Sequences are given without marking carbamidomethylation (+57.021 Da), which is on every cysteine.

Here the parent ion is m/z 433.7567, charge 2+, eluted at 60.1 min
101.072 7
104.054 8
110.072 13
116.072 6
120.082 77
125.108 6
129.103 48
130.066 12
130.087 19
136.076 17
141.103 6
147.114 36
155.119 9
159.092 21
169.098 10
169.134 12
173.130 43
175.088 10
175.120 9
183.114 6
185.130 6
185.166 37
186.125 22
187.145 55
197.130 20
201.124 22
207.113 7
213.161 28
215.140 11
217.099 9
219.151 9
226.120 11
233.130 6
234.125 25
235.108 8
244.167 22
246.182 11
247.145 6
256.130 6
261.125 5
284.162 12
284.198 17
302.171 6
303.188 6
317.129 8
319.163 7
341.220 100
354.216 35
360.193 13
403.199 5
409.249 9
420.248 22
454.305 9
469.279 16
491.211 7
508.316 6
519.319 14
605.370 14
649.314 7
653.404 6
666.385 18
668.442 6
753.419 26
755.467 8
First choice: LSFVSSVK, confident
Modifications: none | Chemical formula: C40H67N9O12 | Explained intensity: 32% | Bonds covered: 6 of 7 | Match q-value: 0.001 | From protein: Ubiquinone biosynthesis O-methyltransferase, mitochondrial (COQ3, O93995) | Protein positions: 155-162 | Species: Candida albicans | Stretches of unproven order: none
Labelled peaks: 147.114 is y1, 246.182 is y2, 420.248 is y4, 519.319 is y5, 666.385 is y6, 753.419 is y7, 201.124 is b2, 129.103 is y1-H2O, 130.087 is y1-NH3, 183.114 is b2-H2O, 173.130 is a2, 120.082 is F immonium

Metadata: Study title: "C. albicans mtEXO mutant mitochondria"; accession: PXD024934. The sample is from Candida albicans. Conditions of this sample: material: isolated mitochondria; extract: FASP trypsin digest. Digestion of the proteins employed trypsin. Acquired on LTQ Orbitrap Elite with HCD.